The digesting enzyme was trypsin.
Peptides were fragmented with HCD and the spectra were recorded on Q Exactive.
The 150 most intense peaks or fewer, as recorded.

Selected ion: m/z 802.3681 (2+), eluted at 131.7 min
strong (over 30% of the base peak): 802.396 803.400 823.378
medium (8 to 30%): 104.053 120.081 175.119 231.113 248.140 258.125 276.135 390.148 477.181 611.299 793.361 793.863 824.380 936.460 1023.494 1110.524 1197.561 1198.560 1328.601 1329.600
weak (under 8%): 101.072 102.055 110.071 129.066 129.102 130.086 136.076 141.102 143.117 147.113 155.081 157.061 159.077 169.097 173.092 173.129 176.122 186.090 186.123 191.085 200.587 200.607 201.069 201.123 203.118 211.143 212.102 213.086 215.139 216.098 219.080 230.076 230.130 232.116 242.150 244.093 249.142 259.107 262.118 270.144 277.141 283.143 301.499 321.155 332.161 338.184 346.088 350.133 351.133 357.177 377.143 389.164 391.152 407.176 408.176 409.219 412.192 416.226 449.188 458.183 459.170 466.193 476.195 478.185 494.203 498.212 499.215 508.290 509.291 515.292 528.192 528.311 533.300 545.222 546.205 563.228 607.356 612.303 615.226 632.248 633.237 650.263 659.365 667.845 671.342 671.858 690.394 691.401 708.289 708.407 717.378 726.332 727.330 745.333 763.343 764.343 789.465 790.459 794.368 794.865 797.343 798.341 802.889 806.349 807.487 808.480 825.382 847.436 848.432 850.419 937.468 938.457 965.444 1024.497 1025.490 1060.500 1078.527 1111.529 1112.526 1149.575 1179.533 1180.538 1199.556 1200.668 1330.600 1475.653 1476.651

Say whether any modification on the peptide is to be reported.
Yes. Modification(s): carbamidomethylation on C11.

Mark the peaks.
175.119 y1, 338.184 y2, 498.212 y3, 611.299 y4, 726.332 y5, 823.378 y6, 412.192 y6^2+, 936.460 y7, 1023.494 y8, 1110.524 y9, 1197.561 y10, 1328.601 y11, 276.135 b2, 407.176 b3, 494.203 b4, 321.155 y2-NH3, 806.349 y6-NH3, 1180.538 y10-NH3, 258.125 b2-H2O, 259.107 b2-NH3, 389.164 b3-H2O, 390.148 b3-NH3, 476.195 b4-H2O, 477.181 b4-NH3, 563.228 b5-H2O, 650.263 b6-H2O, 763.343 b7-H2O, 101.072 a1, 248.140 a2, 793.361 prec-H2O^2+, 173.129 internal SL-CO, 191.085 internal MS-CO, 201.069 internal MS-H2O, 201.123 internal SL, 211.143 internal LP, 213.086 internal PD, 219.080 internal MS, 104.053 immonium M, 120.081 immonium F, 136.076 immonium Y, 176.122 y1 isotope, 249.142 a2 isotope, 277.141 b2 isotope, 391.152 b3-NH3 isotope, 408.176 b3 isotope, 478.185 b4-NH3 isotope, 499.215 y3 isotope, 612.303 y4 isotope, 727.330 y5 isotope, 764.343 b7-H2O isotope, 793.863 prec-H2O^2+ isotope, 794.368 prec-H2O^2+ 2nd isotope, 794.865 prec-H2O^2+ 3rd isotope, 824.380 y6 isotope, 825.382 y6 2nd isotope, 937.468 y7 isotope, 1024.497 y8 isotope, 1111.529 y9 isotope, 1112.526 y9 2nd isotope, 1198.560 y10 isotope, 1199.556 y10 2nd isotope, 1329.600 y11 isotope, 1330.600 y11 2nd isotope

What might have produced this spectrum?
{"QFMSSSLPDIC[Carbamidomethyl]YR": "99%"}

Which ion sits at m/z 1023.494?
Ion y8 is the peak at m/z 1023.494: the last 8 residues (SLPDICYR), charge 1+.

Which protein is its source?
CCHC-type zinc finger nucleic acid binding protein (CNBP, O42395, Gallus gallus), residues 38 to 50 (not unique: other genes encoding it, 1).